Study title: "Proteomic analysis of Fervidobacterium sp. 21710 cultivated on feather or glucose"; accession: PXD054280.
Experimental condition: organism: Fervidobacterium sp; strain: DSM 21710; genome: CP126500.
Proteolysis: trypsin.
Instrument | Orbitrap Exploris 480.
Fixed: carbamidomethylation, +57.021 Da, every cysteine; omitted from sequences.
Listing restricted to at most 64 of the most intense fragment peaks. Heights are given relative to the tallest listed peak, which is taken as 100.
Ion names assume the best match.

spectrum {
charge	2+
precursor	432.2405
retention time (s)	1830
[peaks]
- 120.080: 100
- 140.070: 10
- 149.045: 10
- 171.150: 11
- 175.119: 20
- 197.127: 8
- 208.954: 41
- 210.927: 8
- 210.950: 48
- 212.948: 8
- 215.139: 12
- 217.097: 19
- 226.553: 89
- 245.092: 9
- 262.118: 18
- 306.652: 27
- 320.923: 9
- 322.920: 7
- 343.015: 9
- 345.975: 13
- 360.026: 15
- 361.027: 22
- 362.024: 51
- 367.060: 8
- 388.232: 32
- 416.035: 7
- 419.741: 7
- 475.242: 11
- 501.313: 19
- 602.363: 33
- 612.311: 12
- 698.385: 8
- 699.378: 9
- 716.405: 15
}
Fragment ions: y1 +R = 175.119 | y3 +VN = 388.232 | y4 +L = 501.313 | y5 +T = 602.363 | y6 +N = 716.405 | b2 +FN = 262.118 | y6-NH3 = 699.378 | b2-NH3 = 245.092 | immonium F = 120.080
Possible identities: {"FNTLVNR": "99%"}
Modifications: none; Molecular formula: C38H62N12O11; Calculated monoisotopic mass: 862.4661 Da; Precursor mass error: +0.4 ppm; Explained intensity: 35%; Termini: one end was not made by the enzyme